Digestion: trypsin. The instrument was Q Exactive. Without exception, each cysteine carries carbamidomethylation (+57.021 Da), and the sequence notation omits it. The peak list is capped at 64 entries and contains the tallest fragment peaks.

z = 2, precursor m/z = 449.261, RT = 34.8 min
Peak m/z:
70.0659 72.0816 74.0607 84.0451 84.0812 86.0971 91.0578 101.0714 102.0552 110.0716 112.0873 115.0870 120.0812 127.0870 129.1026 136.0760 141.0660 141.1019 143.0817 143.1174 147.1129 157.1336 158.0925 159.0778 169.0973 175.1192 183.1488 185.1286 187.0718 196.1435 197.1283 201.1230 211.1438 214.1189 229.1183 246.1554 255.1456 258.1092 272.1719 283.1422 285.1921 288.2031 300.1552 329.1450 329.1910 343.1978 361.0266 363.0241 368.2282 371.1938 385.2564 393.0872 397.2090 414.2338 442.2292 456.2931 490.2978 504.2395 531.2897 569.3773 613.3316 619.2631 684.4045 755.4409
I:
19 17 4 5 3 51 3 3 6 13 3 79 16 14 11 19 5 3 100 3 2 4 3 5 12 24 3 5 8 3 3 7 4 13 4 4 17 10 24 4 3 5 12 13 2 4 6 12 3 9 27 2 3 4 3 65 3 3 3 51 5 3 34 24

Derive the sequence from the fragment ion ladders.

The precursor ion at m/z 449.261 carries charge 2+, so its neutral mass is 896.507 Da.

y series | from C-terminus | start H2O + H+ (19.018):
y1 175.1192: +156.1014 = R
y2 272.1719: +97.0527 = P
y3 385.2564: +113.0845 = L/I
y4 456.2931: +71.0367 = A
y5 569.3773: +113.0842 = L/I
y6 684.4045: +115.0272 = D
y7 755.4409: +71.0364 = A
Interval from the last y ion to the full peptide (MH+): 142.07 = maybe A + A

b-ion ladder, read starting at the N-terminus, from a single proton (1.007):
b2 143.0817: +142.0744 = maybe A + A
b3 214.1189: +71.0372 = A
b4 329.1450: +115.0261 = D
b5 442.2292: +113.0842 = L/I

What the steps support is (142.0744 Da)ADLALPR; they leave the rest open. L stands for leucine or isoleucine, which have the same mass.

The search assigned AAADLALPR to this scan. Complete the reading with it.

- AA: calculated 142.074, observed 142.0744
Calculated mass 896.508 Da; observed 896.507 Da.

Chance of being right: 0.99
Fragment assignments:
b2	143.0817
a2	115.0870
y4	456.2931
Imm-L/I	86.0971
y5	569.3773
y6	684.4045
y3	385.2564
y2	272.1719
y7	755.4409
y1	175.1192
Imm-P	70.0659
y2-17	255.1456
b3	214.1189
b4	329.1450
internal ADL	300.1552
internal AAD	258.1092
internal AADL	371.1938
internal AD	187.0718
internal DL-28	201.1230
internal AD-28	159.0778
internal LA	185.1286
internal LP	211.1438
internal LA-28	157.1336
a5	414.2338
internal DL	229.1183
y5^2	285.1921
b5	442.2292
internal LP-28	183.1488
y3-17	368.2282
Imm-R-17	112.0873
y1-17	158.0925